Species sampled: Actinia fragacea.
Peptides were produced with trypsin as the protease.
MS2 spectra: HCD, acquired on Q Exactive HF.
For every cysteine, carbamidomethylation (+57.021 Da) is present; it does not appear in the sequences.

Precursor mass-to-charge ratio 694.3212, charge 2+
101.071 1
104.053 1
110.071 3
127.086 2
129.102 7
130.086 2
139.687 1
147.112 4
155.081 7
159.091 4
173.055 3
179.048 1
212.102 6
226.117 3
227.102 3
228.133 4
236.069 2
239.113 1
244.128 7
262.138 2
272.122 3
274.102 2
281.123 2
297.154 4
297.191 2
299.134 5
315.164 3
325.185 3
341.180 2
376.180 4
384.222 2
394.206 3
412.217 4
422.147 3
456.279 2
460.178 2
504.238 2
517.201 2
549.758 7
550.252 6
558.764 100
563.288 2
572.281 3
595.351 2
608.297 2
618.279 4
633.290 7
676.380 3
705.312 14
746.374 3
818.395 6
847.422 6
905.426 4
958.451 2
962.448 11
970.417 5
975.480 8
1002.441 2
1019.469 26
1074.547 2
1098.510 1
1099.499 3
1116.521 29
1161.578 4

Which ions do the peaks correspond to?
| m/z | ion |
|---|---|
| 147.112 | y1 |
| 262.138 | y2 |
| 376.180 | y3 |
| 504.238 | y4 |
| 618.279 | y5 |
| 705.312 | y6 |
| 818.395 | y7 |
| 905.426 | y8 |
| 962.448 | y9 |
| 1019.469 | y10 |
| 1116.521 | y11 |
| 558.764 | y11^2+ |
| 608.297 | y12^2+ |
| 173.055 | b2 |
| 272.122 | b3 |
| 129.102 | y1-H2O |
| 130.086 | y1-NH3 |
| 1002.441 | y10-NH3 |
| 1098.510 | y11-H2O |
| 1099.499 | y11-NH3 |
| 549.758 | y11-H2O^2+ |
| 550.252 | y11-NH3^2+ |
| 244.128 | a3 |
| 127.086 | internal PG-CO |
| 155.081 | internal PG |
| 212.102 | internal PGG |
| 297.154 | internal LSN-H2O |
| 299.134 | internal PGGS |
| 315.164 | internal LSN |
| 412.217 | internal PGGSL |
| 101.071 | Q immonium |

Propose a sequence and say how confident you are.
N[+0.9840]GVPGGSLSNQNDK (confidence 98%)

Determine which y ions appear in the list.
y1, y2, y3, y4, y5, y6, y7, y8, y9, y10, y11 and y12.

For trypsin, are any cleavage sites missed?
None were missed.

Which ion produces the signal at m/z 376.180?
The annotation at m/z 376.180 is y3, which stands for the last 3 residues (NDK), charge 1+.